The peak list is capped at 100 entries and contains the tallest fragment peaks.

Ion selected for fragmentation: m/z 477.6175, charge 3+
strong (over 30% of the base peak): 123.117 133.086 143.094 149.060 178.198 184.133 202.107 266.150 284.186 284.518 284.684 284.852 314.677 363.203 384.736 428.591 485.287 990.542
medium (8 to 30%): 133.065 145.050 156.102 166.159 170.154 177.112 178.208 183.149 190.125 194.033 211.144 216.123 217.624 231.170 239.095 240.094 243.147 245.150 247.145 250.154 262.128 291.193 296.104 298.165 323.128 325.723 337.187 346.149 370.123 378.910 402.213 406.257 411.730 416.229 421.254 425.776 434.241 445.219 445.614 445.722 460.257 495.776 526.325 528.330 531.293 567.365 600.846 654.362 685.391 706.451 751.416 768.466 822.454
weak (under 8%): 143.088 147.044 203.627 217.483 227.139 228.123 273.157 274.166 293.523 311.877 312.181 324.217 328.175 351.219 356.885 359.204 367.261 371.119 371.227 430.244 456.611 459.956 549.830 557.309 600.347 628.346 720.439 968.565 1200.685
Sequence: APAPPPPPPPAPIIV (confidence 80%); or PAAPPPPPPPAPIIV (confidence 10%)
Assigned peaks (top candidate):
b11	990.542
b5	434.241
b6	531.293
y2	231.170
y7	706.451
b4	337.187
b9	822.454
b5-H2O	416.229
b7	628.346
a7	600.347
b13	1200.685

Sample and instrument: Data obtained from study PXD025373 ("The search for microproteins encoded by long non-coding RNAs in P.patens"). The sample under study is from Physcomitrium patens. Conditions of this sample: material: gametophore; extract: endogenous peptides. No protease step here; the peptides were measured undigested. The fragmentation method was HCD, and the measurements were made on Q Exactive HF.